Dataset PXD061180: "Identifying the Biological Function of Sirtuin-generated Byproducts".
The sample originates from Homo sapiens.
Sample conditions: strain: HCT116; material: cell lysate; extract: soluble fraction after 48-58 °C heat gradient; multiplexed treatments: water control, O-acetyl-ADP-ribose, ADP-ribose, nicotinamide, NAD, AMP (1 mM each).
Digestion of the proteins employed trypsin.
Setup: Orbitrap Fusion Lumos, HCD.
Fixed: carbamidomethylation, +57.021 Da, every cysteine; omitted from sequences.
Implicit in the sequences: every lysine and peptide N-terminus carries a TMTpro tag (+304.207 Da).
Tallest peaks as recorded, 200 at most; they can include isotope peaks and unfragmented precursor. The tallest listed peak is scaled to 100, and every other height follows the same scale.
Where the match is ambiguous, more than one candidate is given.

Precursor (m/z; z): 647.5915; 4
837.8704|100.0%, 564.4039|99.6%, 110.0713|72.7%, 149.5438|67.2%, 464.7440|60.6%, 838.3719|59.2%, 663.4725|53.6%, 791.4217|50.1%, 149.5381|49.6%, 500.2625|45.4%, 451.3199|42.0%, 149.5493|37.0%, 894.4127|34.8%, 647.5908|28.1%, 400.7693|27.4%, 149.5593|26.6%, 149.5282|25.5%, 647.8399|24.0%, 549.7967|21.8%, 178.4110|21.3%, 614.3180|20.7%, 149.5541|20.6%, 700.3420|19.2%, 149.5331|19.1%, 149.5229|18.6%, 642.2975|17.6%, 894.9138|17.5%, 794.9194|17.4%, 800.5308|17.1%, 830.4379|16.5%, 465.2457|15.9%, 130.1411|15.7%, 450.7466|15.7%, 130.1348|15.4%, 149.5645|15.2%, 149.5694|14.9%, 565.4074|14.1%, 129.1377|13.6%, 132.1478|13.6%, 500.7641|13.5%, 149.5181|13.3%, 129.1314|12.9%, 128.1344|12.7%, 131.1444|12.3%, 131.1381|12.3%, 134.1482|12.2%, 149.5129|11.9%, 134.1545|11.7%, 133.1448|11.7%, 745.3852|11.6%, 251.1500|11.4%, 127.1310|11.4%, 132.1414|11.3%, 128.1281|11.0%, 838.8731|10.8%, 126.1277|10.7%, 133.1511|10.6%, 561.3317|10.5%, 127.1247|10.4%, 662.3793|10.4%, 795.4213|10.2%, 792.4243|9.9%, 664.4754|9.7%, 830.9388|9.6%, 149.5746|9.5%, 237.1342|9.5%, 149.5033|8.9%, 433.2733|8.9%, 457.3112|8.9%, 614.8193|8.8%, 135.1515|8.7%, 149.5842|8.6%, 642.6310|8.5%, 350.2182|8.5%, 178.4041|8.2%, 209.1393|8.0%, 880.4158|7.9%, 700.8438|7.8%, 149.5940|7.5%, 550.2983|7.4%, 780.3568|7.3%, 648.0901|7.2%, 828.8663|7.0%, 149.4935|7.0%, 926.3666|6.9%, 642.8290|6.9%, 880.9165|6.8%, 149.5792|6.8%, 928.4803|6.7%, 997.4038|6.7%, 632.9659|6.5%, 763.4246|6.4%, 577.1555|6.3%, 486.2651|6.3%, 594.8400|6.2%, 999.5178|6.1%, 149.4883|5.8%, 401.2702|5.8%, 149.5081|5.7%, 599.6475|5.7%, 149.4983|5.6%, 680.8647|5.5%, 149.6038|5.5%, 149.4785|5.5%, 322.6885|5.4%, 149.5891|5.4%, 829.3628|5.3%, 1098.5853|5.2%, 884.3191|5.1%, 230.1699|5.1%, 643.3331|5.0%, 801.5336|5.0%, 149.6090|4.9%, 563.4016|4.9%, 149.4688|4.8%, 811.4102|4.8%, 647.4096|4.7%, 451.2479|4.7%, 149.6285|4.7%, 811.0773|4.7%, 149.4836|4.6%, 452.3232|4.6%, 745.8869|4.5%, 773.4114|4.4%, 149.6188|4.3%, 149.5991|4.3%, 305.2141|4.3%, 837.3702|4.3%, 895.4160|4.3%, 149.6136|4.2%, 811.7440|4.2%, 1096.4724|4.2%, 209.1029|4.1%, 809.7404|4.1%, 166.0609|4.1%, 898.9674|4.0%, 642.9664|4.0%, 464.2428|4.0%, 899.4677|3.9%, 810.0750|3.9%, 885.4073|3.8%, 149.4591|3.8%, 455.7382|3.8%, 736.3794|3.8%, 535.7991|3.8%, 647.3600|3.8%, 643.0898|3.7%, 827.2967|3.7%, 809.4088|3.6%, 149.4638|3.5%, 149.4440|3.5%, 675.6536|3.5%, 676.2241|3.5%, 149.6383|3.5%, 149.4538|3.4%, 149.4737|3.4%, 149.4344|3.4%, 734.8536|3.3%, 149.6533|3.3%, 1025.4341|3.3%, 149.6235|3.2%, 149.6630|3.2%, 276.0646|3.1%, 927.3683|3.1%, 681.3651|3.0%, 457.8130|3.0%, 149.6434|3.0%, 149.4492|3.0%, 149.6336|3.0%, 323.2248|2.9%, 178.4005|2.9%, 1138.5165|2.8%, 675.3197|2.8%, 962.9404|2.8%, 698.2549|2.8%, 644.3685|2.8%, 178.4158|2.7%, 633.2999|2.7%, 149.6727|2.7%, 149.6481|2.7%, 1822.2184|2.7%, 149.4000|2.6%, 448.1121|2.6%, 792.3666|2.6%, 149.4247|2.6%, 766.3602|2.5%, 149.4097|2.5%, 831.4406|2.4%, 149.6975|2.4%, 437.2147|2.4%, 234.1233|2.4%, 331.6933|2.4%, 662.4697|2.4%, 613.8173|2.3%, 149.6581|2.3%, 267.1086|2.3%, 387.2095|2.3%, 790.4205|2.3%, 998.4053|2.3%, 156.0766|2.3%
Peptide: QQTQ[Deamidated]HAVEGDCDIHVLK (firm)
Elemental formula: C98[13C]14H181N27[15N]4O36S
Theoretical neutral mass: 2586.3357 Da
Precursor error: +0.4 ppm
Backbone bonds with an ion: 16 of 16
Source protein: Alpha-2-HS-glycoprotein (AHSG, P12763)
Protein positions: 104-120
Species: Bos taurus
Precursor neutral mass: 2586.337 Da
Residues the ladder does not order: none
Annotation:
b12++	837.8704
y2	564.4039
immonium H	110.0713
b5++	464.7440
b12++ M+1	838.3719
y3	663.4725
b4	791.4217
b6++	500.2625
y1	451.3199
b13++	894.4127
prec++++	647.5908
y4++	400.7693
prec++++ M+1	647.8399
b7++	549.7967
b8++	614.3180
b10++	700.3420
b14+++	642.2975
b13++ M+1	894.9138
y11++	794.9194
y4	800.5308
y12++	830.4379
DIHV internal	465.2457
tag reporter	130.1411
tag reporter	130.1348
y2 M+1	565.4074
tag reporter	129.1377
tag reporter	132.1478
b6++ M+1	500.7641
tag reporter	129.1314
tag reporter	128.1344
tag reporter	131.1444
tag reporter	131.1381
tag reporter	134.1482
tag reporter	134.1545
tag reporter	133.1448
y10++	745.3852
IH internal	251.1500
tag reporter	127.1310
tag reporter	132.1414
tag reporter	128.1281
b12++ M+2	838.8731
tag reporter	126.1277
tag reporter	133.1511
b2	561.3317
tag reporter	127.1247
b3	662.3793
y11++ M+1	795.4213
b4 M+1	792.4243
y3 M+1	664.4754
y12++ M+1	830.9388
HV internal	237.1342
b1	433.2733
y5++	457.3112
b8++ M+1	614.8193
tag reporter	135.1515
b14+++ M+1	642.6310
IHV internal	350.2182
HV-CO internal	209.1393
b10++ M+1	700.8438
b7++ M+1	550.2983
b11++	780.3568
prec++++ M+2	648.0901
b12-H2O++	828.8663
b9++	642.8290
b5	928.4803
a4	763.4246
y7++	594.8400
b6	999.5178
y4++ M+1	401.2702
y13+++	599.6475
y9++	680.8647
b12-H2O++ M+1	829.3628
b7	1098.5853
b9++ M+1	643.3331
y4 M+1	801.5336
y1 M+1	452.3232
y10++ M+1	745.8869
b4-H2O	773.4114
whole tag	305.2141
b13++ M+2	895.4160
HA internal	209.1029
y13++	898.9674
b14+++ M+2	642.9664
y13++ M+1	899.4677
b13-H2O++	885.4073
b5-H2O++	455.7382
y10-H2O++	736.3794
prec-H2O++++	643.0898
b15+++ M+1	675.6536
DC internal	276.0646
y9++ M+1	681.3651
y5++ M+1	457.8130
b15+++	675.3197
b14++	962.9404
b3-H2O	644.3685
GDCD internal	448.1121
y12++ M+2	831.4406
Q[Deamidated]HAV internal	437.2147
Q[Deamidated]H internal	267.1086